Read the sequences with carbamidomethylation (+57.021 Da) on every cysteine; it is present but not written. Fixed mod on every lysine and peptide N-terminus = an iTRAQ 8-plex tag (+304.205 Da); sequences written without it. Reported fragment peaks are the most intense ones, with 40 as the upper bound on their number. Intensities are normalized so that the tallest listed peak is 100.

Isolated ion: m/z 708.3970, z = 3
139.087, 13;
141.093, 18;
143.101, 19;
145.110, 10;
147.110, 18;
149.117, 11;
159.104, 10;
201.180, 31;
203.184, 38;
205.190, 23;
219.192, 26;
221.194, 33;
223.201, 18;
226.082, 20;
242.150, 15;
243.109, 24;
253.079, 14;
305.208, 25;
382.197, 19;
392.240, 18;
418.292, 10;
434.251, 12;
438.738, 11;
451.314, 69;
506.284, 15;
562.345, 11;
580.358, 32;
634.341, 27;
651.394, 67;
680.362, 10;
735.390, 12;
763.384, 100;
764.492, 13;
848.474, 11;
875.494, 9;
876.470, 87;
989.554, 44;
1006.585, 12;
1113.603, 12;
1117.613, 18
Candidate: SNQELLQNQLAEK (confident)
Modified residues: only the fixed ones
Chemical formula: C77[13C]14H155N25[15N]2O30
Calculated monoisotopic mass: 2122.1844 Da
Share of listed intensity explained: 57%
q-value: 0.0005
Ions assigned: LQ internal = 242.150, NQ internal = 243.109, b1 = 392.240, y1 = 451.314, b2 = 506.284, y2-18 = 562.345, y2 = 580.358, b3 = 634.341, y3 = 651.394, a4 = 735.390, b4 = 763.384, a5 = 848.474, b5 = 876.470, b6 = 989.554, y6 = 1006.585, b7 = 1117.613

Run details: Sampled organism(s): Sus scrofa domesticus. Conditions of this sample: run type: fraction series; strain: Duroc x Landrace x Large White crossbred; material: longissimus dorsi skeletal muscle; multiplexed diets: control (1.31% lysine), lysine deficiency (0.83% lysine), lysine rescue, pooled reference; fraction: 10. Enzyme used for proteolysis: trypsin. MS instrument: Orbitrap Fusion | fragmentation: HCD.